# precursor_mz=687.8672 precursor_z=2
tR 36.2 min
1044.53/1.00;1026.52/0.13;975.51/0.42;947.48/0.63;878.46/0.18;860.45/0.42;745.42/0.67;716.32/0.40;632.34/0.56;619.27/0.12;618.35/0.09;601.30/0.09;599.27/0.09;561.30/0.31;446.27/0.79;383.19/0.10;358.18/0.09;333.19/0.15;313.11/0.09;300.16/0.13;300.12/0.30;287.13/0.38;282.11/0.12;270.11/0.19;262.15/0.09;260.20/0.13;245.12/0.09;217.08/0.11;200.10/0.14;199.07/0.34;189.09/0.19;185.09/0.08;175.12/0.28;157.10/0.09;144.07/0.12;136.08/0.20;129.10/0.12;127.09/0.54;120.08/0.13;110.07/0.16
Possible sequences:
#1 DK[+43.0058]LPPYTAADLK: tentative, 40%
Neutral mass: 1373.720 Da
Fragment matches:
| m/z | ion |
|---|---|
| 860.45 | y(8)-H2O |
| 975.51 | y(9) |
| 287.13 | b(2) |
| 136.08 | Y immonium |
| 270.11 | b(2)-NH3 |
| 878.46 | y(8) |
| 300.16 | internal-ADL |
| 260.20 | y(2) |
| 129.10 | y(1)-H2O |
| 619.27 | internal-PYTAAD |
| 383.19 | b(3)-NH3 |
| 618.35 | y(6) |
| 601.30 | internal-PPYTAA |
| 358.18 | internal-PPY |

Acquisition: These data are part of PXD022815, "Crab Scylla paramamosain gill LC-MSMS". The analysed material came from Scylla paramamosain. The protein sample was treated with trypsin for digestion. Spectra were acquired by HCD fragmentation; the instrument was Orbitrap Fusion Lumos.